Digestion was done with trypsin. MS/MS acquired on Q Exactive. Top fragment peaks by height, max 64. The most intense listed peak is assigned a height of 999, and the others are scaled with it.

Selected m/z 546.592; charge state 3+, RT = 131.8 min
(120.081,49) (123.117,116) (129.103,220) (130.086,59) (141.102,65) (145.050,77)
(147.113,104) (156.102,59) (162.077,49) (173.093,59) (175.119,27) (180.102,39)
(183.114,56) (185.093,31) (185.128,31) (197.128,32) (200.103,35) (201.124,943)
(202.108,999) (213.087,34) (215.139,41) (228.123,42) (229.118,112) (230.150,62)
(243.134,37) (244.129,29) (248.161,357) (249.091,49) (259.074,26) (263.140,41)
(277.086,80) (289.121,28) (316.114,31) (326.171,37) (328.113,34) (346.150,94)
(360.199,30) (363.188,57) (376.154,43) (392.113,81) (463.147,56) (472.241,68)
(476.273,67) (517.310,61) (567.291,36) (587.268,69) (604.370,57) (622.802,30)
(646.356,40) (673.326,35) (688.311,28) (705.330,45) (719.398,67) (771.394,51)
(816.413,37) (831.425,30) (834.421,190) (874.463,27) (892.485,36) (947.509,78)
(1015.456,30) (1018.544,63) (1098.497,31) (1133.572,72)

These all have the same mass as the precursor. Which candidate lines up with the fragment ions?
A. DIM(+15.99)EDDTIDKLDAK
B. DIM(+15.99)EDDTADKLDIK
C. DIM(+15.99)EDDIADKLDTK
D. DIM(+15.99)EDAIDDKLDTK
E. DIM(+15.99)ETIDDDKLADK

It's D: DIM(+15.99)EDAIDDKLDTK. Matched ions (b and y): 7 for A, 7 for B, 13 for C, 15 for D and 6 for E.

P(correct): 99%
Fragment annotation: 147.113 [y1]; 248.161 [y2]; 363.188 [y3]; 476.273 [y4]; 604.370 [y5]; 719.398 [y6]; 360.199 [y6²⁺]; 834.421 [y7]; 947.509 [y8]; 1018.544 [y9]; 1133.572 [y10]; 567.291 [y10²⁺]; 705.330 [y12²⁺]; 229.118 [b2]; 376.154 [b3]; 129.103 [y1-H2O]; 130.086 [y1-NH3]; 230.150 [y2-H2O]; 173.093 [y3-H2O²⁺]; 816.413 [y7-H2O]; 622.802 [y11-H2O²⁺]; 673.326 [y12-CH4SO²⁺]; 1098.497 [b10-CH4SO]; 201.124 [a2]; 185.128 [int(AI)]; 244.129 [int(DK)]; 249.091 [int(M(+15.99)E-CO)]; 259.074 [int(M(+15.99)E-H2O)]; 277.086 [int(M(+15.99)E)]; 316.114 [int(EDA)]; 392.113 [int(M(+15.99)ED)]; 463.147 [int(M(+15.99)EDA)]; 472.241 [int(IDDK)]